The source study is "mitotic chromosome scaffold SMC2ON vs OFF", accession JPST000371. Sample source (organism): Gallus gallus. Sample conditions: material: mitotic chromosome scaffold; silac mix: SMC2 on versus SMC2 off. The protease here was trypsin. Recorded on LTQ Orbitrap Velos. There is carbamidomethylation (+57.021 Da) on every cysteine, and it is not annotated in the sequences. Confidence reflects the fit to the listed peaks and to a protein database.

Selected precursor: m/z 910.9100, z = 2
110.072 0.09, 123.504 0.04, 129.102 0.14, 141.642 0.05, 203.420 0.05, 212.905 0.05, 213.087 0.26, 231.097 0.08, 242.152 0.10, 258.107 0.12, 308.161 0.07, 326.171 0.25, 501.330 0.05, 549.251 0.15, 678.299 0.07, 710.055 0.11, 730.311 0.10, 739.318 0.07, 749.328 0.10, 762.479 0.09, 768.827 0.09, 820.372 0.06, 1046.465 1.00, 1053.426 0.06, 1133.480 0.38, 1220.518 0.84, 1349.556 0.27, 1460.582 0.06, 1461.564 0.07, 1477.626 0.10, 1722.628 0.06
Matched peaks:
549.25: y5
678.30: y6
749.33: y7
820.37: y8
1046.47: y10
1133.48: y11
1220.52: y12
1349.56: y13
1477.63: y14
739.32: y14 2+
231.10: b2
129.10: y1-H2O
1460.58: y14-NH3
730.31: y14-H2O 2+
213.09: b2-H2O
326.17: b3-H2O
242.15: int. IQ
258.11: int. QE
Possible sequences:
1. ETIQESSPEAAEGSEEK: 90%
Monoisotopic mass: 1819.7959 Da; Error: +5.2 ppm; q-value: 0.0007; Observed mass: 1819.805 Da